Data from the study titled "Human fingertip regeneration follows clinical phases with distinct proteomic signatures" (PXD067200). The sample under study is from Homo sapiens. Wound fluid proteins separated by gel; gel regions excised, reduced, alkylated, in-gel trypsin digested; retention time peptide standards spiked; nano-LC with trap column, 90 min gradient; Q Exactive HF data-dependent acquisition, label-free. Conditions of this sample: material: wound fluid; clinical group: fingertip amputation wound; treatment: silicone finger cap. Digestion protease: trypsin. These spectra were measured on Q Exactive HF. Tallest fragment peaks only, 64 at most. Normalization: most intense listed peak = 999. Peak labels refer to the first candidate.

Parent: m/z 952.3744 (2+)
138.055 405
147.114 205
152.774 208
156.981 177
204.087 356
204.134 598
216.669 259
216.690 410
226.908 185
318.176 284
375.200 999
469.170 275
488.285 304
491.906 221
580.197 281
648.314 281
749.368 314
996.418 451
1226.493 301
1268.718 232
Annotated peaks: 147.114: y1, 204.134: y2, 318.176: y3, 375.200: y4, 488.285: y5, 648.314: y6, 749.368: y7, 996.418: y9, 1226.493: y11-CH4SO, 469.170: b5-NH3
Candidates:
1) QGENGQM[Oxidation]M[Oxidation]SC[Carbamidomethyl]TC[Carbamidomethyl]LGNGK - confident
Chemical formula: C70H118N24O30S4; Calculated mass: 1902.7329 Da; Share of listed intensity explained: 59%; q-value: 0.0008; From protein: Fibronectin (FN1, P02751); Location: 2358-2374; Protein's organism: Homo sapiens; Residues whose order the peaks leave open: Q1-M8, S9-C10